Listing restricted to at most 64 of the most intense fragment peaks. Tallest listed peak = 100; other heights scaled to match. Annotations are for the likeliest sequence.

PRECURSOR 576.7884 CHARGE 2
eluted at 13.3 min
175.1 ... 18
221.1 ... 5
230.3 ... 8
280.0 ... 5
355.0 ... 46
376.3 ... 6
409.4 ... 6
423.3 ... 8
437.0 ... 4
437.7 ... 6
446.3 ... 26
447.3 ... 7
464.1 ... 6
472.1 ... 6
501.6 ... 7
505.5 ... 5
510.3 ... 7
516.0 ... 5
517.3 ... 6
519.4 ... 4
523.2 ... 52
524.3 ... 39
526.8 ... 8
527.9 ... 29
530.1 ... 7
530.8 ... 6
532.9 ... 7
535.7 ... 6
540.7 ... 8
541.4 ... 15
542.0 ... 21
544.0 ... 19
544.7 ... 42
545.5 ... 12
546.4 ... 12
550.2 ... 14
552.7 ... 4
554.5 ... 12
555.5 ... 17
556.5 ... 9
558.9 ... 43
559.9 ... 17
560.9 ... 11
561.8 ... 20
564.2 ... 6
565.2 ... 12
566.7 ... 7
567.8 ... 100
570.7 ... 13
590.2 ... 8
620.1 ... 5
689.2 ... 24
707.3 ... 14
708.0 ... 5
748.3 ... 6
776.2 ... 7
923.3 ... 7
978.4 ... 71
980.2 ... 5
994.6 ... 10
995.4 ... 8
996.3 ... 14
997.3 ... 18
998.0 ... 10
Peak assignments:
175.1: y1
446.3: b2
447.3: b2 isotope
464.1: y4
567.8: p-18^2
590.2: b4
620.1: y6
689.2: b5
707.3: y7
776.2: b6
978.4: b8
Best candidate: [TMT6plex]-SESGVSSDR
Reliability: very strong, 98%
Next best: none found
Formula: C42[13C]4H78N13[15N]O20 | Calculated mass: 1151.5621 Da | Precursor error: +0.1 ppm | Intensity explained: 30% | Bonds covered: 6 of 8 | Source protein: E3 ubiquitin-protein ligase XIAP (Xiap, Q60989) | Residues: 239-247 | Protein's organism: Mus musculus

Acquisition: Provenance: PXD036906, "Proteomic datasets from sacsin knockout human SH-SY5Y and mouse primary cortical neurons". The sample originates from Mus musculus. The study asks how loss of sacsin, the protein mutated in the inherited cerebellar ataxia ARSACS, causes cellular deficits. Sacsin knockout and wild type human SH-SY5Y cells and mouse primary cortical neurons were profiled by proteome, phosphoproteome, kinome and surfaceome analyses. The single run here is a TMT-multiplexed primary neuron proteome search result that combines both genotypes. Enzyme used for proteolysis: trypsin. The fragmentation method was CID. Fragment m/z values are accurate only to about 0.5.